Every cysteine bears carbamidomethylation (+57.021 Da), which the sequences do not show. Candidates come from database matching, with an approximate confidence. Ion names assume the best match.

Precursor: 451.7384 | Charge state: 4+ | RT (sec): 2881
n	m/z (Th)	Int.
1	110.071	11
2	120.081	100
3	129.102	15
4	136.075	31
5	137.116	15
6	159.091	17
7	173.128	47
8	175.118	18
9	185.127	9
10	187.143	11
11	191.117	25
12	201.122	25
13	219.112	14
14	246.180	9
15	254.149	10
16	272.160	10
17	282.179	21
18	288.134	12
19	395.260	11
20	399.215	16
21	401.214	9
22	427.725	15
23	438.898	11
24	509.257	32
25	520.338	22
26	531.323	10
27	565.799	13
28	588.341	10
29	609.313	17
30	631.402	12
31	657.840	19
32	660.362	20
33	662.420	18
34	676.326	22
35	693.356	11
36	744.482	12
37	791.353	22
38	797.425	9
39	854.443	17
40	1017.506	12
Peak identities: 175.118 [y1] | 531.323 [y4] | 660.362 [y5] | 797.425 [y6] | 399.215 [y6^2] | 854.443 [y7] | 427.725 [y7^2] | 1017.506 [y8] | 509.257 [y8^2] | 565.799 [y9^2] | 609.313 [y10^2] | 657.840 [y11^2] | 438.898 [y11^3] | 693.356 [y12^2] | 219.112 [b2] | 288.134 [b3-H2O] | 401.214 [b4-H2O] | 191.117 [a2] | 173.128 [internal SI-CO] | 185.127 [internal IA] | 201.122 [internal SI] | 254.149 [internal ASI-H2O] | 272.160 [internal ASI] | 282.179 [internal IAP] | 110.071 [H immonium] | 120.081 [F immonium] | 136.075 [Y immonium]
Best match: FASIAPSIYGHEDIKR
ID confidence: 99%
Chemical formula: C82H126N22O24 | Calculated mass: 1802.9315 Da | Error: -3.9 ppm | Explained intensity: 74% | Source protein: DNA replication licensing factor MCM2 (MCM2, P49736) | Position in protein: 478-493 | Observed mass: 1802.924 Da

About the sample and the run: Sample source (organism): Homo sapiens. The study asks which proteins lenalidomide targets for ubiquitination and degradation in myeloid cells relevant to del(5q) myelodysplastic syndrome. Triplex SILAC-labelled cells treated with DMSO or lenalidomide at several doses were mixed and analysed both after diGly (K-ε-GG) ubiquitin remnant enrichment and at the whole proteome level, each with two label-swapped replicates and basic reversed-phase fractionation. Conditions of this sample: extract: whole proteome; method: triplex SILAC (light/medium/heavy), basic reversed-phase fractionation, Q Exactive; silac mix: light lenalidomide 1 uM, medium lenalidomide 10 uM, heavy DMSO; fraction: 13. MS/MS fragmentation: HCD.